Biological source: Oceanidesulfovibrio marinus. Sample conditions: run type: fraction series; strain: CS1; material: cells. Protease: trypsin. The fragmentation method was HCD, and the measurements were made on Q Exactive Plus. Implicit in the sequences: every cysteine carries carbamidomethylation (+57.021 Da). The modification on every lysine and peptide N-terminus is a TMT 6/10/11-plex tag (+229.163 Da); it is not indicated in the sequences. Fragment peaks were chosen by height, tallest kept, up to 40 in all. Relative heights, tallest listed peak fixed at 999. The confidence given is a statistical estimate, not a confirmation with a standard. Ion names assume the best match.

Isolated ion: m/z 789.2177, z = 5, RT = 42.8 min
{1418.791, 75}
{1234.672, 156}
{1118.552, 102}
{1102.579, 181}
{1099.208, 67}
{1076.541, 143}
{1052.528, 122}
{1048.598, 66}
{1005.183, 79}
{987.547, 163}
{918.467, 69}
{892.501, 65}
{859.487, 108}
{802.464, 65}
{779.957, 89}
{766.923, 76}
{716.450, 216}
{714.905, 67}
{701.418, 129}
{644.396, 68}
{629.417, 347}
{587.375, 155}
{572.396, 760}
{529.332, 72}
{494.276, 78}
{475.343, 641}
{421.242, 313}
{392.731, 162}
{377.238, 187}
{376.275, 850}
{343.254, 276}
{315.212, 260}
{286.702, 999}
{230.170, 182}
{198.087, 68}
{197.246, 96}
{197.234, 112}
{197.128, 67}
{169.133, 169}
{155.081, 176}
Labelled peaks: y3²⁺ 286.702, y1 376.275, y3 572.396, y2 475.343, y4 629.417, y4²⁺ 315.212, y5 716.450, b1 377.238, intact tag 230.170, internal-GP 155.081, internal-PV-CO 169.133, b9 987.547, b3 587.375, b5 701.418, b28³⁺ 1052.528, b7 859.487, b4 644.396, internal-PV 197.128, b6 802.464
Plausible peptides:
1) FPIGGTGAGITNIVHTQGWVHCHTPATDASGPVK (90%)
Modifications: only the fixed ones
Error: +2.8 ppm
Explained intensity: 70%
Backbone bonds with an ion: 13 of 33
Order not fixed by the main ion series: P2-I3, A8-G9, I10-D28